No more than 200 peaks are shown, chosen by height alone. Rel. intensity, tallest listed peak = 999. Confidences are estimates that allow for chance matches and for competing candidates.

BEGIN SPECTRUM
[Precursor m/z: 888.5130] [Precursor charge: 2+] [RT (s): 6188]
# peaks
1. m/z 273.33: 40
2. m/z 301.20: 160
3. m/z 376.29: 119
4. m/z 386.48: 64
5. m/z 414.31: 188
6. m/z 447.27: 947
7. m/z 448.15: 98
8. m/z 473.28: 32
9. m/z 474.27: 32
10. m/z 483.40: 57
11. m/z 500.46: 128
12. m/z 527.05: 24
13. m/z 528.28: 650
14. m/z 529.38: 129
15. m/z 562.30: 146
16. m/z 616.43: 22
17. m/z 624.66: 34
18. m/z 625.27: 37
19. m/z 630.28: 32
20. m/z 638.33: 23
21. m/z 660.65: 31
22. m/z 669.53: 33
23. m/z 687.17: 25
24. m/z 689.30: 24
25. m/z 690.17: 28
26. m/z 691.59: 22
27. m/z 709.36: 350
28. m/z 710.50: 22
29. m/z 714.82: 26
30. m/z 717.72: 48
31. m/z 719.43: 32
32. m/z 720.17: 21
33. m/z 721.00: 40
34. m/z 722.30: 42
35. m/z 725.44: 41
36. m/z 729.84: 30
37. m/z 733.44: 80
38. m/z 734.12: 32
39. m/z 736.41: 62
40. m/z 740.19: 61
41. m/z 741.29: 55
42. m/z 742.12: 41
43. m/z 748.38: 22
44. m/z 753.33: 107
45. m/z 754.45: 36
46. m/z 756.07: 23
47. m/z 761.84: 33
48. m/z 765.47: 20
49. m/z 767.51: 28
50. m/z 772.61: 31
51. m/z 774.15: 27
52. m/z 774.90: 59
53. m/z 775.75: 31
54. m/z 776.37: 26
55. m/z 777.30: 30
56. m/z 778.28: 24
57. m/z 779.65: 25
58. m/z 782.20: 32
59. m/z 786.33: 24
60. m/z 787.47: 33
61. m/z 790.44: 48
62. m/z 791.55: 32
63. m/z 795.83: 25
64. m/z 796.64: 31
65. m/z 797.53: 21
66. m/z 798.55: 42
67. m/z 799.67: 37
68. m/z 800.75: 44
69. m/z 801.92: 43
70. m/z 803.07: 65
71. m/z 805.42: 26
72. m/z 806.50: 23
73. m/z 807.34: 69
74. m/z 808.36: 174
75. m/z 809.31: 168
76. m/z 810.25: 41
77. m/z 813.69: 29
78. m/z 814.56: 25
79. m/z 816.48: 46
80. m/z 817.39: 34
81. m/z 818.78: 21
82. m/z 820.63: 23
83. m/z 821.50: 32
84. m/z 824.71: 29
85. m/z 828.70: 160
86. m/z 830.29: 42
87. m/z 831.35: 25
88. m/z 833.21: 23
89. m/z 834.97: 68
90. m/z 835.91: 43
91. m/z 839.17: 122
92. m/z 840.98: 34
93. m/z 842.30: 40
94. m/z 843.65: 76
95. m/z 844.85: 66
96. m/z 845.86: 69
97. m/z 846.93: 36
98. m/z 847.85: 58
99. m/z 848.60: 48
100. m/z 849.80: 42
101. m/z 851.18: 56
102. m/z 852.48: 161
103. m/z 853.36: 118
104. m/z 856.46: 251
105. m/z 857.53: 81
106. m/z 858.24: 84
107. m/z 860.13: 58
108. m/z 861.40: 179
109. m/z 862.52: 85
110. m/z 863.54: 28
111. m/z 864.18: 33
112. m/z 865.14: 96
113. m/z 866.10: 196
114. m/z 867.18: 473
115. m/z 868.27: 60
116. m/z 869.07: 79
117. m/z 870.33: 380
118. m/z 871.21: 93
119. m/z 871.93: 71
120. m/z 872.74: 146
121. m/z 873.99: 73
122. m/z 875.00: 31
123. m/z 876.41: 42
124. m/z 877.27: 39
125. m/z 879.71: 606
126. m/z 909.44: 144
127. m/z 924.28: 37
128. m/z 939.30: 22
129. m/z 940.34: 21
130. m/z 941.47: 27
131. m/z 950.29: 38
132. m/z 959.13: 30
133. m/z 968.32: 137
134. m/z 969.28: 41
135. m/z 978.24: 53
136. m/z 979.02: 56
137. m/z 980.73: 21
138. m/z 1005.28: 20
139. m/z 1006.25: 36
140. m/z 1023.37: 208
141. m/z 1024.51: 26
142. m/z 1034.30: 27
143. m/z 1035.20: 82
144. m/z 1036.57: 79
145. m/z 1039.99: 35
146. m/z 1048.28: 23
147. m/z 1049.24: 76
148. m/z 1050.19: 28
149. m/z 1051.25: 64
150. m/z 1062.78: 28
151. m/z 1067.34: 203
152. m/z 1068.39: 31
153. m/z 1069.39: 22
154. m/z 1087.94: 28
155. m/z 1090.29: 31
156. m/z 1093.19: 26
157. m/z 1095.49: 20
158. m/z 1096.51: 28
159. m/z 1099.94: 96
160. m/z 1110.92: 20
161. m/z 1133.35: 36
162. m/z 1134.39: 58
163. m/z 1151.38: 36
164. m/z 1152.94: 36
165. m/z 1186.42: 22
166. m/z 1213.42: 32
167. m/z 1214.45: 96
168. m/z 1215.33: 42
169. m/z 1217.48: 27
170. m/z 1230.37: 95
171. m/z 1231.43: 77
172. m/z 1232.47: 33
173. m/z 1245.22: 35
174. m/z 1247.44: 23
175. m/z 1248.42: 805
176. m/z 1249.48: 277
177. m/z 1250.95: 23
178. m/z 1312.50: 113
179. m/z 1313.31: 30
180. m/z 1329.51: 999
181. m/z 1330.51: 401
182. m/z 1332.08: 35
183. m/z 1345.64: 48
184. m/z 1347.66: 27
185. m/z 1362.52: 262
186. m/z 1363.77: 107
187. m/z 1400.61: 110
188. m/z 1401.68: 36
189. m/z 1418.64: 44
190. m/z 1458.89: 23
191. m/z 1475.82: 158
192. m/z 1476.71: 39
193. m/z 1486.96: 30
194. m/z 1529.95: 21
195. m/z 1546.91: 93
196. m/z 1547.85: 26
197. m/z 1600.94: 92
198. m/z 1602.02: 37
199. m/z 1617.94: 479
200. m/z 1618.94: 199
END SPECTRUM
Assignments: 1329.51 -> b10, 447.27 -> y2, 1248.42 -> y9, 528.28 -> b3, 879.71 -> prec-H2O(2+), 867.18 -> b6, 1330.51 -> b10 isotope, 709.36 -> y4, 1249.48 -> y9 isotope, 1362.52 -> y10, 1023.37 -> y7, 1067.34 -> b8, 414.31 -> b2, 808.36 -> y5, 301.20 -> b1, 1475.82 -> y11, 562.30 -> y3, 909.44 -> y6, 968.32 -> b7, 529.38 -> b3 isotope, 376.29 -> y1, 1312.50 -> b10-NH3, 1400.61 -> b11, 753.33 -> b5, 448.15 -> y2 isotope, 1214.45 -> b9, 736.41 -> b5-NH3, 868.27 -> b6 isotope, 1215.33 -> b9 isotope, 969.28 -> b7 isotope, 1476.71 -> y11 isotope, 625.27 -> b4, 1401.68 -> b11 isotope, 754.45 -> b5 isotope, 1068.39 -> b8 isotope, 1313.31 -> b10-NH3 isotope, 1024.51 -> y7 isotope, 710.50 -> y4 isotope
Suggested sequence: (tmt)-ALNPQNTVFDAK(tmt)
Confidence: 90%
PTMs: a TMT 6/10/11-plex tag on the N-terminus and a TMT 6/10/11-plex tag on K12
Monoisotopic mass: 1774.9983 Da
Error: +7.4 ppm
Share of listed intensity explained: 49%
Backbone bonds with an ion: 11 of 11
Protein: Heat shock 70 kDa protein 1A (HSPA1A, P0DMV8)
Location: 60-71
Protein's organism: Homo sapiens
Peptide ends: one end was not made by the enzyme

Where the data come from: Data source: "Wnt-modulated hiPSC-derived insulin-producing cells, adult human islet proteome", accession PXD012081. Source species: Homo sapiens. Recorded for this sample: run type: fraction series; material: hiPSC-derived pancreatic endocrine cells and adult pancreatic islets (mixed in TMT pool); extract: basic pH reversed-phase peptide fraction. Digestion enzyme: trypsin. Fragmentation was carried out by CID, with Orbitrap Fusion as the instrument. MS2 resolution: low (0.5 m/z tolerance).